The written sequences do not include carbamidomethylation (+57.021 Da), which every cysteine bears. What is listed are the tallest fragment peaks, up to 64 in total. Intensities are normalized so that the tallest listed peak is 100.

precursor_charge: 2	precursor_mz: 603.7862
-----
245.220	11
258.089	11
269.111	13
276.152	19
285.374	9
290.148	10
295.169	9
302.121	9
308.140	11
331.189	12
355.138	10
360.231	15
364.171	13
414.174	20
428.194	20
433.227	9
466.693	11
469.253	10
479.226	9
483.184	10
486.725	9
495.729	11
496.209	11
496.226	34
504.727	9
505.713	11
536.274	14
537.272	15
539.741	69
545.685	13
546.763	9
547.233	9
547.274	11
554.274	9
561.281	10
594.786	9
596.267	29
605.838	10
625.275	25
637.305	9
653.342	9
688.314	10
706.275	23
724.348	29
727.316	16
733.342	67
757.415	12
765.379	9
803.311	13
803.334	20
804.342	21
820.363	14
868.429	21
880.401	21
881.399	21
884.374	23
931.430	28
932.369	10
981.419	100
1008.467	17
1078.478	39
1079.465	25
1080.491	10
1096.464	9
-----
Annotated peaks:
y2 +EK 276.152
y5 +AYD 625.275
y6 +V 724.348
y7 +C 884.374
y8 +P 981.419
y9 +P 1078.478
y9²⁺ 539.741
b6 653.342
b8 +YD 931.430
precursor-H2O²⁺ 594.786
internal PPC 355.138
internal PCVA 428.194
internal PCVAYD 706.275
Sequence: KPPCVAYDEK
Confidence: near certain
Molecular formula: C53H83N13O17S | Monoisotopic mass: 1205.5751 Da | Share of listed intensity explained: 36% | Cleavages seen: 7 of 9 | Observed mass: 1205.558 Da

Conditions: The protease used was trypsin. Spectra were acquired on timsTOF Pro.